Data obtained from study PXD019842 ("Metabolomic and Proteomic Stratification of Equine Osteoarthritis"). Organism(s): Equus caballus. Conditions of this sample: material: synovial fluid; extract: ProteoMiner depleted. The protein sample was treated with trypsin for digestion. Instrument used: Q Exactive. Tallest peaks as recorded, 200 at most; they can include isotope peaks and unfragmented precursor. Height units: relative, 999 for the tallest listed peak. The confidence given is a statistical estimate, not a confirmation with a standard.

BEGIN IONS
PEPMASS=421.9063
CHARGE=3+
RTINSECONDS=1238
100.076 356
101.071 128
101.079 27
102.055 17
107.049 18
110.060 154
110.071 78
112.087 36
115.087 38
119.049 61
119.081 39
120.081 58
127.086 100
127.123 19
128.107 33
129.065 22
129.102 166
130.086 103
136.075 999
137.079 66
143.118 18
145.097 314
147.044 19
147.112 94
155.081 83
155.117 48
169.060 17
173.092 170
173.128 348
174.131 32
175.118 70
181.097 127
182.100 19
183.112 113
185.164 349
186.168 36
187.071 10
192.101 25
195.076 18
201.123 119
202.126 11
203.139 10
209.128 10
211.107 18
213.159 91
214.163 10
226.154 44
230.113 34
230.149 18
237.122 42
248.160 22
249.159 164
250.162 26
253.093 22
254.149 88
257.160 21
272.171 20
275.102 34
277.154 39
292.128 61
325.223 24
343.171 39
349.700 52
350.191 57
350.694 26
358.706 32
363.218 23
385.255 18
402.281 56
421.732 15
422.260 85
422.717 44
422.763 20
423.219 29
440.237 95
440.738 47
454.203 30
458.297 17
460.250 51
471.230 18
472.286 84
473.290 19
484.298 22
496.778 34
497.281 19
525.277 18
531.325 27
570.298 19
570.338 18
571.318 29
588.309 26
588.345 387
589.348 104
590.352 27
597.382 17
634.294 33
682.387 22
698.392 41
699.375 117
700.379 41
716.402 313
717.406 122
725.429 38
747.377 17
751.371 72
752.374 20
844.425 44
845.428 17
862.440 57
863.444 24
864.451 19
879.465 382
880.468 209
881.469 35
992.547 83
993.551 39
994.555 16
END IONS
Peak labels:
147.112 → y1 +K
402.281 → y3 +RV
531.325 → y4 +E
588.345 → y5 +G
716.402 → y6 +Q
358.706 → y6^2+
879.465 → y7 +Y
440.237 → y7^2+
992.547 → y8 +I
496.778 → y8^2+
173.092 → b2 +AT
129.102 → y1-H2O
130.086 → y1-NH3
385.255 → y3-NH3
257.160 → y4-H2O^2+
570.338 → y5-H2O
571.318 → y5-NH3
698.392 → y6-H2O
699.375 → y6-NH3
349.700 → y6-H2O^2+
350.191 → y6-NH3^2+
155.081 → b2-H2O
254.149 → b3-H2O
844.425 → b8-H2O
145.097 → a2
169.060 → int GE-H2O
173.128 → int TV-CO
183.112 → int TV-H2O
185.164 → int VI-CO
187.071 → int GE
201.123 → int TV
213.159 → int VI
249.159 → int IY-CO
277.154 → int IY
292.128 → int YQ
343.171 → int GER
471.230 → int QGER
101.071 → Q immonium
102.055 → E immonium
112.087 → R-NH3 immonium
136.075 → Y immonium
137.079 → Y immonium isotope
174.131 → int TV-CO isotope
186.168 → int VI-CO isotope
202.126 → int TV isotope
214.163 → int VI isotope
250.162 → int IY-CO isotope
350.694 → y6-NH3^2+ isotope
440.738 → y7^2+ isotope
497.281 → y8^2+ isotope
589.348 → y5 isotope
590.352 → y5 2nd isotope
700.379 → y6-NH3 isotope
717.406 → y6 isotope
845.428 → b8-H2O isotope
880.468 → y7 isotope
881.469 → y7 2nd isotope
993.551 → y8 isotope
994.555 → y8 2nd isotope
Rank 1: ATVIYQGERVK (prob. 99%)
Modified residues: none
Theoretical neutral mass: 1262.6983 Da
Bond coverage: 8 of 10
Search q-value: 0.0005
Organism: Equus caballus
Measured neutral mass: 1262.697 Da
Order not fixed by the main ion series: A1-T2, R9-V10